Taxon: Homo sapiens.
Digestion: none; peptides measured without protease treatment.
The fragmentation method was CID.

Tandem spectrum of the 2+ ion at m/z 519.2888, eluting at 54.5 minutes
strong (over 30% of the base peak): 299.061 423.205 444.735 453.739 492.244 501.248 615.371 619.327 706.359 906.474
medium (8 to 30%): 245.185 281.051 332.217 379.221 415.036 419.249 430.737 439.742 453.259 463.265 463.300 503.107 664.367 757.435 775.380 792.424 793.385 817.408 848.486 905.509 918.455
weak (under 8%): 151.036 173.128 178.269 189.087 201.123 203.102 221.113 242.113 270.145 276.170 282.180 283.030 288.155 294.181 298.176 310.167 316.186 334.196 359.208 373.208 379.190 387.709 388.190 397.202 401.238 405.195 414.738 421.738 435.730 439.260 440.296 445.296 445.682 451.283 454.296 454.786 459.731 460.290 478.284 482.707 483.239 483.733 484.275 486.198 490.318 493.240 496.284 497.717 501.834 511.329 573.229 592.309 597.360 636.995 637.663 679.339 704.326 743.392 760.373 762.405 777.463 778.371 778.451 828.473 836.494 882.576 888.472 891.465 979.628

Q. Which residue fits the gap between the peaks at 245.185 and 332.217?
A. Taking the difference yields 87.032, in agreement with serine (S), residue mass 87.032.

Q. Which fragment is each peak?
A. y2 (245.19), y3 (332.22), y4 (419.25), y6 (615.37), y7 (762.41), b2 (276.17), b3 (423.21), b5 (619.33), b5++ (310.17), b6 (706.36), b7 (793.39), b7++ (397.20), b8 (906.47), b8++ (453.74), y4-H2O (401.24), y6-H2O (597.36), y8-H2O (891.47), b3-CH4SO (359.21), b3-H2O (405.20), b7-H2O (775.38), b7-H2O++ (388.19), b8-H2O (888.47), b8-H2O++ (444.74), internal SL-CO (173.13), internal SL (201.12), internal SSL-H2O (270.15), internal SSL (288.16), internal PVSSL (484.28)

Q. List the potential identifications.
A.
- KFM[Oxidation]PVSSLI (99%)
Probable second peptide in the scan: STAIQELFK [z=2] - b2 (189.09), y2 (294.18), b4 (373.21), y5 (664.37), b7 (743.39), y7 (848.49)